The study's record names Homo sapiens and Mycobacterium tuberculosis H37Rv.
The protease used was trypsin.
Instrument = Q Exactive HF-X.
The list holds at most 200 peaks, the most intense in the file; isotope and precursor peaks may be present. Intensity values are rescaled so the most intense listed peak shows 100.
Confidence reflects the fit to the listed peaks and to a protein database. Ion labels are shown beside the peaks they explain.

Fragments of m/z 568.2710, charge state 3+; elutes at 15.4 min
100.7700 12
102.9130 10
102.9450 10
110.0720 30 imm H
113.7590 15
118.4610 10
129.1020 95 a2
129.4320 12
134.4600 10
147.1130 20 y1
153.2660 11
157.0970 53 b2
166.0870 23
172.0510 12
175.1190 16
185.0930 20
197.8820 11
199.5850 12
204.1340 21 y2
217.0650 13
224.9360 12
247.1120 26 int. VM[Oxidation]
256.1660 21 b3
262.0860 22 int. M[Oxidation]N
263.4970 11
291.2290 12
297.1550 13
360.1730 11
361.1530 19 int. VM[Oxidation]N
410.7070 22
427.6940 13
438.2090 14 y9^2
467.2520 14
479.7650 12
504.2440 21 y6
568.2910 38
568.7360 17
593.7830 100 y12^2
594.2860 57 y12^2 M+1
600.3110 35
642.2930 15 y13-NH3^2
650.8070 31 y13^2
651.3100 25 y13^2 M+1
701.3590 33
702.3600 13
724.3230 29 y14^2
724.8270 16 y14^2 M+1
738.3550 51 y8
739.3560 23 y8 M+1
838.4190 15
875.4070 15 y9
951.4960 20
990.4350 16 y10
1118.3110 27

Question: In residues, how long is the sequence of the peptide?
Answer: Residues: 17.

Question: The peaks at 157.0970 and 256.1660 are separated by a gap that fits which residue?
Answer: The residue mass of valine (V) is 99.0684, which matches the gap of 99.0690.

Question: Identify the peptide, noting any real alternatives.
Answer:
1. GVVM[Oxidation]NPVDHPHGGGEGK (0.99)
Probably mixed in: SPLHTPEQAR, charge 2, m/z 568.30; its peaks: y1 175.1190, b2 185.0930, y5 600.3110, y6 701.3590, y7 838.4190, y8 951.4960